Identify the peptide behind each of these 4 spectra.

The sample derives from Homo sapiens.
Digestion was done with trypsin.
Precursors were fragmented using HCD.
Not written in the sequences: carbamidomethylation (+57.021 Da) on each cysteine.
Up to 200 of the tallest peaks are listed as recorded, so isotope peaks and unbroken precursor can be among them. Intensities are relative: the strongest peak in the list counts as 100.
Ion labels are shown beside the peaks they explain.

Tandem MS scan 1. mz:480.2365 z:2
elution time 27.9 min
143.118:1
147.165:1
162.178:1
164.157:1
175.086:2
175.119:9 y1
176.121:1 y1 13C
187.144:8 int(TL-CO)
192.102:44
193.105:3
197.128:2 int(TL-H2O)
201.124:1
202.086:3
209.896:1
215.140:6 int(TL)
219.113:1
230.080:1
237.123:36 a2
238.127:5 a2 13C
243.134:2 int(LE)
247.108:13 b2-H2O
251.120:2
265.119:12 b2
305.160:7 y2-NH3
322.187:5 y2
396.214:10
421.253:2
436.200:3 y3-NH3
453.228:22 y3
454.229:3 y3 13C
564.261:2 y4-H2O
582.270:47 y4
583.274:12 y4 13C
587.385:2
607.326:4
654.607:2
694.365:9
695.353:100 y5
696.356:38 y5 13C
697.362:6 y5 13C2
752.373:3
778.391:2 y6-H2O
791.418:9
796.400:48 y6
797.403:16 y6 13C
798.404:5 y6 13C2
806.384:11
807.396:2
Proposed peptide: YTLEMFR, near certain
Theoretical neutral mass: 958.4582 Da
Backbone bonds with an ion: 6 of 6
Protein: Tumor necrosis factor alpha-induced protein 3 (TNFAIP3, P21580)
Protein's organism: Homo sapiens

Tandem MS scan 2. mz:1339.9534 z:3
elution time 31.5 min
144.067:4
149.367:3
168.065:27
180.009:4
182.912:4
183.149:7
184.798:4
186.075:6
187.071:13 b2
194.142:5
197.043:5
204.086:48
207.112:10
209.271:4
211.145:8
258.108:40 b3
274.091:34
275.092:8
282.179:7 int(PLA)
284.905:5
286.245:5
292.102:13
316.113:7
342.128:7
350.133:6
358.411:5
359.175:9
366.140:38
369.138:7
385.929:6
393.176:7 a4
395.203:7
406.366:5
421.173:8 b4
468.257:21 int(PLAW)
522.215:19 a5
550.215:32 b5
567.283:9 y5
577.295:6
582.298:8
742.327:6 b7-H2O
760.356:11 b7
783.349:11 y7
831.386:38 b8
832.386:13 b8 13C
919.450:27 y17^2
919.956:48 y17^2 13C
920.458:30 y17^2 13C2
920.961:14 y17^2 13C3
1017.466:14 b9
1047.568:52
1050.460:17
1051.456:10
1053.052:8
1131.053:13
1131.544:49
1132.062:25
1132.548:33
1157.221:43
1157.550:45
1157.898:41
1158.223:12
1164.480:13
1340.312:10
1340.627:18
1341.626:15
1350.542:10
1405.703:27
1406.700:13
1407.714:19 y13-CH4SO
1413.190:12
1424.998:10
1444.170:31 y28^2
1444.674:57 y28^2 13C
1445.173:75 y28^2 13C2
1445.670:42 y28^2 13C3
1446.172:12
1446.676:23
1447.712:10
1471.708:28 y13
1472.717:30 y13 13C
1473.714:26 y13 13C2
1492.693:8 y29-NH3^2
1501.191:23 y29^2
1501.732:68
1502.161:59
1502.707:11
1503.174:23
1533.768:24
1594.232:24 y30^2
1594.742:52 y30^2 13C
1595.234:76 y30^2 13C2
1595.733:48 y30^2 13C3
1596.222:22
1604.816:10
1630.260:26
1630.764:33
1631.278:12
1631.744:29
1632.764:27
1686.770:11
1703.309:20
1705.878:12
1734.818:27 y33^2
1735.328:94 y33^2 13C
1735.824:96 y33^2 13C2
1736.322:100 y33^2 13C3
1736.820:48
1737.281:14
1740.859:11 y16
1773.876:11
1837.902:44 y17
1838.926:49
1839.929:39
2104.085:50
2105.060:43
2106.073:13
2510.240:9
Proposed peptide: GEAYEPLAWNPEESTGGPHSAPPTAPSPFLFSETTAM[Oxidation]K, very likely
Theoretical neutral mass: 4016.8415 Da
Backbone bonds with an ion: 13 of 37
Protein: Tumor necrosis factor alpha-induced protein 3 (TNFAIP3, P21580)
Protein's organism: Homo sapiens

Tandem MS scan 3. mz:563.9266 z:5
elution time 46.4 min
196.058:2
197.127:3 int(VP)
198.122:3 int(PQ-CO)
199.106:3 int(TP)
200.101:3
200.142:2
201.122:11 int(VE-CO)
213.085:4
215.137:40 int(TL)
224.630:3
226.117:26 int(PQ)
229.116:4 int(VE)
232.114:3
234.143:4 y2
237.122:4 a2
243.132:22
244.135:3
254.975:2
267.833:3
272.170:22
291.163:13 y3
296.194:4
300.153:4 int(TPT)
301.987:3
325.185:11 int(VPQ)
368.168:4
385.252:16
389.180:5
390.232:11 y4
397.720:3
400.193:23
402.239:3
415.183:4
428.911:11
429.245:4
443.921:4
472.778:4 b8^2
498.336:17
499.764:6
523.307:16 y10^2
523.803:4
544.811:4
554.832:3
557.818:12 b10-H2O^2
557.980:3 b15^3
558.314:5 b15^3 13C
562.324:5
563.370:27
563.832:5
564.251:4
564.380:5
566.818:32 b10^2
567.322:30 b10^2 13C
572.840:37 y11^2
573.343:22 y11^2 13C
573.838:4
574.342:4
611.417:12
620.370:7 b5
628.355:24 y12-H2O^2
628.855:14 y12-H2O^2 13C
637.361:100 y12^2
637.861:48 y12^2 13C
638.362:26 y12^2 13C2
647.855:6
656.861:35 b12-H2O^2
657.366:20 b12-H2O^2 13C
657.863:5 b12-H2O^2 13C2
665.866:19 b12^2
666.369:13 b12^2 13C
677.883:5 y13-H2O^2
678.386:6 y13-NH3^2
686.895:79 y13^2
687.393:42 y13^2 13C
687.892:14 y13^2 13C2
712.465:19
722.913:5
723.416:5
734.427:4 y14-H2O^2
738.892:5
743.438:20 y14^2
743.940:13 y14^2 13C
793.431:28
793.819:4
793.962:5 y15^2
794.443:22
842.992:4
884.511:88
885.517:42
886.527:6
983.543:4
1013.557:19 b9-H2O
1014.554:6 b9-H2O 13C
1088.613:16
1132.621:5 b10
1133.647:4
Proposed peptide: YTKKVPQVSTPTLVEVSRNLGKVGSK, very likely
Theoretical neutral mass: 2814.5967 Da
Backbone bonds with an ion: 12 of 25
Protein: Albumin (ALB, P02768)
Protein's organism: Homo sapiens

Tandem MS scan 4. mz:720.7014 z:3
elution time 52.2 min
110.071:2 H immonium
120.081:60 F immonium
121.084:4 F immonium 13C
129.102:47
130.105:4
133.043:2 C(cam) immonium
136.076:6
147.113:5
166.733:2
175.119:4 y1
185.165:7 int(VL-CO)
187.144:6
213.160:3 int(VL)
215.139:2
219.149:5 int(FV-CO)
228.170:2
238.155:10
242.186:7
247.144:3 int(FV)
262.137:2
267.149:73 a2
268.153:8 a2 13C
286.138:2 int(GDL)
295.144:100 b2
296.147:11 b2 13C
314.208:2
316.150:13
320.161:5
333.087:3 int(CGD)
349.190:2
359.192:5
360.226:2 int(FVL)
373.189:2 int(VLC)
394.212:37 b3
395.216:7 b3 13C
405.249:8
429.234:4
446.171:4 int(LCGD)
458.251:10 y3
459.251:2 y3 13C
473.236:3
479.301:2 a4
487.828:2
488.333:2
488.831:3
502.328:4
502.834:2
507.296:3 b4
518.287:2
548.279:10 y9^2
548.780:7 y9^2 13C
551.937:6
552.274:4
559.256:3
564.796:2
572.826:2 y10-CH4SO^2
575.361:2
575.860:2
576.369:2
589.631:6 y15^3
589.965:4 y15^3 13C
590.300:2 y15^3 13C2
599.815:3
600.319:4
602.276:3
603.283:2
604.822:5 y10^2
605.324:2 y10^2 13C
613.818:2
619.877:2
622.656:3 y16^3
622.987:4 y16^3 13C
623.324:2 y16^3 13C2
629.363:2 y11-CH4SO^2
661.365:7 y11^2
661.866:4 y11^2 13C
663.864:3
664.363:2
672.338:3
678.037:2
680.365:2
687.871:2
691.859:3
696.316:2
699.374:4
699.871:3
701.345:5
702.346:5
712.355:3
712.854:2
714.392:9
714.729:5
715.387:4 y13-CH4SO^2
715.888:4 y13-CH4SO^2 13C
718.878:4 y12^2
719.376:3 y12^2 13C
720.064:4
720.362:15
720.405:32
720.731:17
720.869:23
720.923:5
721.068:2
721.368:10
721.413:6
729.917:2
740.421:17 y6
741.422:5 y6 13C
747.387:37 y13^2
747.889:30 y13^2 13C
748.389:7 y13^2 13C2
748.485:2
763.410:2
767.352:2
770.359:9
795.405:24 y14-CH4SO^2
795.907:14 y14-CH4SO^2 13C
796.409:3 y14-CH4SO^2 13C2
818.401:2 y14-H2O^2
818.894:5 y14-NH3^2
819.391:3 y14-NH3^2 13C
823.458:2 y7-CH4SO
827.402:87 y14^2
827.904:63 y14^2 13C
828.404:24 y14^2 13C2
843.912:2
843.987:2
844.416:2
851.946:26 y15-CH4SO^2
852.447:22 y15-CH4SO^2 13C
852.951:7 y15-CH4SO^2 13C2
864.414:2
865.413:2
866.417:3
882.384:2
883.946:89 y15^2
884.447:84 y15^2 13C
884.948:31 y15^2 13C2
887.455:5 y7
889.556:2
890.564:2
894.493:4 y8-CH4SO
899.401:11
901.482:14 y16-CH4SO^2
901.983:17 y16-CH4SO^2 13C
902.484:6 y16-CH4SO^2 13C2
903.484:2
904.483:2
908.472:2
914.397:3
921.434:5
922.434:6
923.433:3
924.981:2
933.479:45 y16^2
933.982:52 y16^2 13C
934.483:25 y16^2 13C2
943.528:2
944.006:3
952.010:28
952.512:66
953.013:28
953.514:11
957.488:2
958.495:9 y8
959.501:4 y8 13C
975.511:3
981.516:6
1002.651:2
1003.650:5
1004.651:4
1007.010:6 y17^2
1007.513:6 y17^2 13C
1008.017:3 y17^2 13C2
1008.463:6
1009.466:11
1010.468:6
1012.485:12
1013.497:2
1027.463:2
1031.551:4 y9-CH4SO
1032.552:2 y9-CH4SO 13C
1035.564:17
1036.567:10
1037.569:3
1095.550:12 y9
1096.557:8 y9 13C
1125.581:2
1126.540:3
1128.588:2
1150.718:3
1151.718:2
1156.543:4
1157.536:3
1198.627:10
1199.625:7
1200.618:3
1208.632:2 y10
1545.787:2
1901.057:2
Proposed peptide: FFVLCGDLIHAM[Oxidation]PGKPWR, near certain
Theoretical neutral mass: 2159.0809 Da
Backbone bonds with an ion: 14 of 17
Protein: Serine/threonine-protein phosphatase CPPED1 (CPPED1, Q9BRF8)
Protein's organism: Homo sapiens